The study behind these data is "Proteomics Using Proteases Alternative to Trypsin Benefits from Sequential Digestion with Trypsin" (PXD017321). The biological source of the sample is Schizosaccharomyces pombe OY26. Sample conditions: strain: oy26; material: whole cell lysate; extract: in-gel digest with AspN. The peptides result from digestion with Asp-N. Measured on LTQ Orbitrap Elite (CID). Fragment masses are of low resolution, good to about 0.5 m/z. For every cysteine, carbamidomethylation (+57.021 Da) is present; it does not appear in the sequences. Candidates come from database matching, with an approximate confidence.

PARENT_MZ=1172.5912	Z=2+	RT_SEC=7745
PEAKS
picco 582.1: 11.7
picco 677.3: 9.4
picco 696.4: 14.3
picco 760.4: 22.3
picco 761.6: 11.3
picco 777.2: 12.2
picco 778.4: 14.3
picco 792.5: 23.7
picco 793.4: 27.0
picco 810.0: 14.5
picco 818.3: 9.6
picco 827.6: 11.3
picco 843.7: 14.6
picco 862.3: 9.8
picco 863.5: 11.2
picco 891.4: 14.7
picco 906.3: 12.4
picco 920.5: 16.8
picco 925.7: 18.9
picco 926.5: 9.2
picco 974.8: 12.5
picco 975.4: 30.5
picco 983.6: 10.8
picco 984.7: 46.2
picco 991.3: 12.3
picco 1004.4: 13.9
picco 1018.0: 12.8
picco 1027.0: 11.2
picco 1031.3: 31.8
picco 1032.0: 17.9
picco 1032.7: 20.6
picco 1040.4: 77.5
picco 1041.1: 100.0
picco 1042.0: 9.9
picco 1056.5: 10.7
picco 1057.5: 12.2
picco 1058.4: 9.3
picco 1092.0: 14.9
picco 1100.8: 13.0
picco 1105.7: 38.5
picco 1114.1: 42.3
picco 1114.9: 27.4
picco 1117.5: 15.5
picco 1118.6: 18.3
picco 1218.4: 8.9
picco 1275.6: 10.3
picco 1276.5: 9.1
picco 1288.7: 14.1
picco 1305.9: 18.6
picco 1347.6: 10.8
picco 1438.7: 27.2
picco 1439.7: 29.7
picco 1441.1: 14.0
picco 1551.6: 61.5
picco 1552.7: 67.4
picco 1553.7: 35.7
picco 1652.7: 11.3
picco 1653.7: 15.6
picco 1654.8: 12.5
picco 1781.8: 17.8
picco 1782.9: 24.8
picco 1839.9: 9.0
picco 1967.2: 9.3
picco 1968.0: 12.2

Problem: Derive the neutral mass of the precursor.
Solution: Computed: 2343.168 Da. Method: (m/z − 1.00728) × 2.

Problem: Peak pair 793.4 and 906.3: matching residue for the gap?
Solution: The residue matching the gap of 112.9 is leucine or isoleucine (L/I), residue mass 113.1.

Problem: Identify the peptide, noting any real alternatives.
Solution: DDITHPIPDLTGYITEGQIFV (99%)

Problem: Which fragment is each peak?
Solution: 582.1 is b5; 792.5 is b7; 793.4 is y7; 906.3 is y8; 1004.4 is b9; 1040.4 is b19(2+); 1057.5 is y19(2+); 1114.1 is b20(2+); 1117.5 is b10; 1218.4 is b11; 1275.6 is b12; 1276.5 is b12+i; 1438.7 is b13; 1439.7 is b13+i; 1551.6 is b14; 1552.7 is y14; 1553.7 is y14+i; 1652.7 is b15; 1781.8 is b16

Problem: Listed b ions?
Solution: b5, b7, b9, b10, b11, b12, b13, b14, b15, b16, b19 and b20.

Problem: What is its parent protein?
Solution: V-type proton ATPase subunit B (vma2, P31411), residues 337 to 357.